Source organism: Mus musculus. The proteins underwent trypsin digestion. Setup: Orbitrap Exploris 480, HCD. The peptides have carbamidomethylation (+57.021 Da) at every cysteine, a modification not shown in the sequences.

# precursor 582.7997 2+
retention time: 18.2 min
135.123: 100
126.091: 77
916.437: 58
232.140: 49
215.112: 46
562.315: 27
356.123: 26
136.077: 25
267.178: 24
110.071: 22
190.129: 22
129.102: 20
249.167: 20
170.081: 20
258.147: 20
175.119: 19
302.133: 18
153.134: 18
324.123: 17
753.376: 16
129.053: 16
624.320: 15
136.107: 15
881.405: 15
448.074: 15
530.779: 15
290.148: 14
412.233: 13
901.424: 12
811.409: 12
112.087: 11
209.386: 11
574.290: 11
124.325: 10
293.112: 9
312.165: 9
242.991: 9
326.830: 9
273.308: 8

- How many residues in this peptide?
  9 amino acid residues.

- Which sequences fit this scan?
  NK[Label:13C(6)]YEDEINK[Label:13C(6)]
Estimated confidence: very high, 99%

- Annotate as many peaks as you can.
  y1-H2O at 135.123 | imm Y at 136.077 | y1-NH3 at 136.107 | y1 at 153.134 | b2-NH3 at 232.140 | b2 at 249.167 | y2 at 267.178 | b3 at 412.233 | p-NH3++ at 574.290 | y6 at 753.376 | b7-NH3 at 881.405 | y7 at 916.437

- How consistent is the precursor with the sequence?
  -1.1 ppm, based on a calculated m/z of 582.8003.

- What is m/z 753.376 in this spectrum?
  The identity of the m/z 753.376 peak is y6: the last 6 residues (EDEINK), charge 1+.

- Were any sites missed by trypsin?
  There are none.